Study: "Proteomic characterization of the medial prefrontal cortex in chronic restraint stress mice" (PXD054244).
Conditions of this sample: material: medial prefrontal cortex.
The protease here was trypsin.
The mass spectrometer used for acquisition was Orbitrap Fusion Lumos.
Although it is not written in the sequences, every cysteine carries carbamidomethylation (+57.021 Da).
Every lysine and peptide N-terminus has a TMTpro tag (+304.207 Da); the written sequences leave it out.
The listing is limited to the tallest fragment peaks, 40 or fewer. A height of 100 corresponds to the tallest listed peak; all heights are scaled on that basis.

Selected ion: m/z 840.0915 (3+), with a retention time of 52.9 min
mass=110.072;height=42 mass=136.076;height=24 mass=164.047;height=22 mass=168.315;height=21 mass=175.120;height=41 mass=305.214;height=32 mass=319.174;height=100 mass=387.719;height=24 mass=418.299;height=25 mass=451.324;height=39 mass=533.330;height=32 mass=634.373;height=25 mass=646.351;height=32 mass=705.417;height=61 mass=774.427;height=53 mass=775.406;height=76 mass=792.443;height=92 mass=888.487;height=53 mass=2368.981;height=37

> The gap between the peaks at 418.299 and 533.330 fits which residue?
With a residue mass of 115.027, aspartate (D) matches the gap of 115.031.

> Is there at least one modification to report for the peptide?
No, none to report.

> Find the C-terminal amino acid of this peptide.
Arginine (R).

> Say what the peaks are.
175.120 y1, 319.174 y3, 646.351 y6, 775.406 y7, 888.487 y8, 418.299 b1, 533.330 b2, 634.373 b3, 705.417 b4, 792.443 b5, 774.427 b5-H2O, 136.076 immonium Y, 305.214 tag ion

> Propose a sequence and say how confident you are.
IDTASLGDSTDSYIEVLDGSR - near certain, 99%